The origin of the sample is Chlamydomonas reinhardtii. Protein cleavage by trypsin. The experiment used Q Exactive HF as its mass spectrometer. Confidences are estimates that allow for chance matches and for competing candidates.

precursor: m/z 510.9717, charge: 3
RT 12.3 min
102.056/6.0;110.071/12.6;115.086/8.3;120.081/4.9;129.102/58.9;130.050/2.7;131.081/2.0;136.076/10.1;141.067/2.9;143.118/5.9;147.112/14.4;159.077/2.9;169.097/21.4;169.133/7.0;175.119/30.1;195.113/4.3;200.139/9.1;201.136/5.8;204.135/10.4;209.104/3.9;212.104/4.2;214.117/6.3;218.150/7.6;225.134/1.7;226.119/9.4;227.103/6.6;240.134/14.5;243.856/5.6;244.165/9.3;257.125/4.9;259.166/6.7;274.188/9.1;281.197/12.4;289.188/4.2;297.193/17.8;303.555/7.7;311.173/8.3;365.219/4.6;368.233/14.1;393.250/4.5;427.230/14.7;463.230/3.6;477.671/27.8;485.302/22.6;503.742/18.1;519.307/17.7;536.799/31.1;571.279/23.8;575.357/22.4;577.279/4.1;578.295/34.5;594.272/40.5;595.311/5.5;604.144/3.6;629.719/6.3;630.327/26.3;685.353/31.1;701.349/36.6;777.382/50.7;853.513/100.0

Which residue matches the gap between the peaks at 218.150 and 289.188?
Gap 71.038: alanine (A), residue mass 71.037.

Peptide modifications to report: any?
No modification to report.

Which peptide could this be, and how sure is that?
AAAPAPAKPVATPVAAK, probability 0.99

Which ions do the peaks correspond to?
115.086 (a2) | 129.102 (y1-H2O) | 147.112 (y1) | 200.139 (y2-H2O) | 214.117 (b3) | 218.150 (y2) | 240.134 (int AAP) | 289.188 (y3) | 297.193 (int PAK) | 311.173 (b4) | 485.302 (y5) | 575.357 (y12++) | 853.513 (y9)

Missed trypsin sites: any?
None were missed.

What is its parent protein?
Nephrocystin 3-like N-terminal domain-containing protein (CHLRE_10g465650v5, A0A2K3DC79), residues 666 to 682.

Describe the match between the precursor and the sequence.
m/z (calc) = 510.9716; error = +0.2 ppm.